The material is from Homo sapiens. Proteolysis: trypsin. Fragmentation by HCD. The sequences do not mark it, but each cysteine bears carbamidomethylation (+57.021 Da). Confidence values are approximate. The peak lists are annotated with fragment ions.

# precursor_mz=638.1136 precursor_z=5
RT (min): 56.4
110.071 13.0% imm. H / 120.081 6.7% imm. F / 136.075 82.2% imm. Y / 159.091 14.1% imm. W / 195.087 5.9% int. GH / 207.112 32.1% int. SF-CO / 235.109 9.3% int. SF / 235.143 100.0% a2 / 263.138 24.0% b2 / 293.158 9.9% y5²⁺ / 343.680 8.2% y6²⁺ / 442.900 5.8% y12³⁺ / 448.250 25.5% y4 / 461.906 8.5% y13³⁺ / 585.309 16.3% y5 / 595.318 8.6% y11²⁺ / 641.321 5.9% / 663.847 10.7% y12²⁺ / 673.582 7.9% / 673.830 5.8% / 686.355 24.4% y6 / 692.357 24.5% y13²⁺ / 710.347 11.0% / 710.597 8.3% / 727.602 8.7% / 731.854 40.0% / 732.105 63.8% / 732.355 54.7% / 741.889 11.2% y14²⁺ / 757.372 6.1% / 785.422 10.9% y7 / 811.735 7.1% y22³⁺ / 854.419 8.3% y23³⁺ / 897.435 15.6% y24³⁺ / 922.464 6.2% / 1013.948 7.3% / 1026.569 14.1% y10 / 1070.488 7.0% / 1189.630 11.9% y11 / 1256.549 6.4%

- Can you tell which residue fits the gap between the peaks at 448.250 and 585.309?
  Gap of 137.059 observed, consistent with residue mass 137.059 for histidine (H).

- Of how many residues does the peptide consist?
  28 amino acid residues.

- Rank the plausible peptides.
  YVSFEQYGRDVSSWVGHYGALVTHSSVR (99%)

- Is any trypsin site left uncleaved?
  Yes, 1: after R9.

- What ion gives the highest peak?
  The ion at m/z 235.143 is a2, corresponding to the first 2 residues (YV), charge 1+, minus CO.